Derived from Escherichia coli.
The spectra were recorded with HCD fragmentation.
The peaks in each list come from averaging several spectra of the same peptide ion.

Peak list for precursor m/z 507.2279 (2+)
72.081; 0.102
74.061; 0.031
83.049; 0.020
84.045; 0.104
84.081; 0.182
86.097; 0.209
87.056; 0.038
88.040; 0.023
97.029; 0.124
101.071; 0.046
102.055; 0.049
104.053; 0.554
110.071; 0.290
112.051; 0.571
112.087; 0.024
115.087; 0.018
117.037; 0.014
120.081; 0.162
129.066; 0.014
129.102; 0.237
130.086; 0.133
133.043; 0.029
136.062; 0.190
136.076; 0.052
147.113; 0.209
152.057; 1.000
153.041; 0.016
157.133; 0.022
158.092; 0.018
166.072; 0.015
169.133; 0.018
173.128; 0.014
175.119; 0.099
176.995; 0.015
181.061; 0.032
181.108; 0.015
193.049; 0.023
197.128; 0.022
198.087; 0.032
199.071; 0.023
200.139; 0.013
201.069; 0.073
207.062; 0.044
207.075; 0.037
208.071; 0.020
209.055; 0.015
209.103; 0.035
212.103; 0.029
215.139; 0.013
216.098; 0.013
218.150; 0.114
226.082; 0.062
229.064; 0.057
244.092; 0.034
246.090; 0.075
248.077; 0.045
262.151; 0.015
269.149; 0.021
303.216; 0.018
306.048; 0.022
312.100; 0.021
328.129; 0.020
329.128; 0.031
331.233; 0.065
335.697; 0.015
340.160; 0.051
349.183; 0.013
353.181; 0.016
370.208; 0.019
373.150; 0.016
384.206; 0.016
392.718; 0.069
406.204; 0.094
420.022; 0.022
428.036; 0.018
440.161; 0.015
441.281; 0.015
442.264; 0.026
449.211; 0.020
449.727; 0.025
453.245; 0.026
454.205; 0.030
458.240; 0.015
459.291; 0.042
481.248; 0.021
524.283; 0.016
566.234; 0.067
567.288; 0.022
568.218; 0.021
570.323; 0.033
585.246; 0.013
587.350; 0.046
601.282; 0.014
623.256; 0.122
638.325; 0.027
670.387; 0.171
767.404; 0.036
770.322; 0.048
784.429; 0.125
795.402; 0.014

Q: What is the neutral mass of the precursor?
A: It comes to 1012.441 Da, via (m/z − 1.00728) × 2.

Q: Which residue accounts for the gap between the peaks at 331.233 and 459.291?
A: Spacing 128.058 -> glutamine (Q), residue mass 128.059.

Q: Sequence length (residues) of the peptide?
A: Number of residues: 8.

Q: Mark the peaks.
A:
m/z 104.053: Imm-M
m/z 129.102: y1-H2O
m/z 147.113: y1
m/z 86.097: Imm-L/I
m/z 84.081: Imm-K-NH3
m/z 670.387: y6-H3PO4
m/z 130.086: y1-NH3
m/z 784.429: y7-H3PO4
m/z 218.150: y2
m/z 84.045: Imm-Q-NH3
m/z 246.090: b2
m/z 392.718: y7-H3PO4^2
m/z 331.233: y3
m/z 229.064: b2-NH3
m/z 587.350: y5
m/z 101.071: Imm-Q
m/z 459.291: y4
m/z 87.056: Imm-N
m/z 570.323: y5-NH3
m/z 329.128: b3-H3PO4
m/z 442.264: y4-NH3
m/z 370.208: internal QQL
m/z 441.281: y4-H2O
m/z 458.240: precursor-H3PO4^2
m/z 335.697: y6-H3PO4^2
m/z 585.246: b5-H3PO4
m/z 200.139: y2-H2O

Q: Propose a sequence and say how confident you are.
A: MNT[+79.9663]QQLAK
ID confidence: confident